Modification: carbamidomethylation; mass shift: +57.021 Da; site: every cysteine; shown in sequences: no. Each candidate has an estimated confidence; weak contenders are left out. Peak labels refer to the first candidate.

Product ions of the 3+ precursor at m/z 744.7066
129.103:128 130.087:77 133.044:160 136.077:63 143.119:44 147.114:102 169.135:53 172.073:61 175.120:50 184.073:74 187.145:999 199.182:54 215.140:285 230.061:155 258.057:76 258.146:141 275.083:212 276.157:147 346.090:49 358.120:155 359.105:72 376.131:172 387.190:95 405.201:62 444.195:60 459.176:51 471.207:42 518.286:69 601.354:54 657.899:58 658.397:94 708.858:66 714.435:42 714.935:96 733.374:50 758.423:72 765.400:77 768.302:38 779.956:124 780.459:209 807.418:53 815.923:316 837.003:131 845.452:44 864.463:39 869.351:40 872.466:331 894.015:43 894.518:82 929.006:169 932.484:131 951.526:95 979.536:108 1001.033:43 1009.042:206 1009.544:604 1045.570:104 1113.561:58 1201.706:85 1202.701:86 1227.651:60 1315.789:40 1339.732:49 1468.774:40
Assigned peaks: y1 +K = 147.11; y2 +E = 276.16; y3 +E = 405.20; y4 +L = 518.29; y11^2 = 708.86; y12^2 +L = 765.40; y13^2 +T = 815.92; y14^2 +I = 872.47; y15^2 +L = 929.01; y16^2 +T = 979.54; b2 +CN = 275.08; b3 +T = 376.13; y1-H2O = 129.10; y1-NH3 = 130.09; y2-H2O = 258.15; y3-H2O = 387.19; b2-NH3 = 258.06; b3-H2O = 358.12; b3-NH3 = 359.11; b4-H2O = 471.21; a1 = 133.04
Call: CNTLITLIERENQELEEK
P(correct): 90%
Formula: C93H158N26O35S
Calculated monoisotopic mass: 2231.1104 Da
Precursor error: -5.5 ppm
Intensity explained: 36%
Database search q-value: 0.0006
Protein match: Chromatin-remodeling complex ATPase chain Iswi isoform X1 (LOC113508326, A0A7E5X3T9)
Protein positions: 961-978
Residues whose order the peaks leave open: C1-N2, I8-E14

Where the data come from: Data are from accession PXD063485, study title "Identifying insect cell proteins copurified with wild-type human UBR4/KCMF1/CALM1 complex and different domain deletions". The sample was sourced from Trichoplusia ni. The sample: strain: High Five cells; material: purified recombinant human UBR4/KCMF1/CALM1 complex with copurified insect proteins; extract: HisTrap affinity and size-exclusion purification. Proteins were cut into peptides with trypsin. These are HCD spectra acquired on Orbitrap Exploris 480.